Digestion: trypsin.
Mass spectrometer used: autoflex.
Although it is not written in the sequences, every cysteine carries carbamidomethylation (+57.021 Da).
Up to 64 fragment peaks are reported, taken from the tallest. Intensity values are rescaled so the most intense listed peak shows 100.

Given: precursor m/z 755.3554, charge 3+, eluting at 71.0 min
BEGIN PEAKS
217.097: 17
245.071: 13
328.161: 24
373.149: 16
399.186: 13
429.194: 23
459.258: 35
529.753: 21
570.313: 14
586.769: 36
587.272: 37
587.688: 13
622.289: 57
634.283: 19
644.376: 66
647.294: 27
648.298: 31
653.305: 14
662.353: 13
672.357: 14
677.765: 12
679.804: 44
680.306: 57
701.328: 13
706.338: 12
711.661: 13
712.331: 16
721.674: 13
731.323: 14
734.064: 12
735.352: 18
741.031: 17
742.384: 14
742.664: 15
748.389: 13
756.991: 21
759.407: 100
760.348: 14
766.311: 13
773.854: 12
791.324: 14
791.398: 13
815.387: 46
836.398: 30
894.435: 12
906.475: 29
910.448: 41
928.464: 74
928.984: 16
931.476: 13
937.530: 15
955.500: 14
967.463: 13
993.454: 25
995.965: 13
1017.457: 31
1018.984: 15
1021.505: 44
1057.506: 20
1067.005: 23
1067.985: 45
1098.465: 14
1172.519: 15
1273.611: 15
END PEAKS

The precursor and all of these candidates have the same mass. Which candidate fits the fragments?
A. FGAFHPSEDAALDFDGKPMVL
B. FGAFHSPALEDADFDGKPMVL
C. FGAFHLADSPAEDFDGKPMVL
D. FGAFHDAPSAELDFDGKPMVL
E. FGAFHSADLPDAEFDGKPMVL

B = FGAFHSPALEDADFDGKPMVL.

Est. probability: 99%
What each peak is:
ion	m/z
y4	459.258
y6	644.376
y7	759.407
y8	906.475
y9	1021.505
y20+++	706.338
b6	647.294
b8	815.387
b9	928.464
b10	1057.506
b11	1172.519
b11++	586.769
b12++	622.289
b13++	679.804
b19++	1017.457
b20++	1067.005
y7-NH3	742.384
b8-H2O++	399.186
b9-H2O	910.448
b11++ M+1	587.272
b13++ M+1	680.306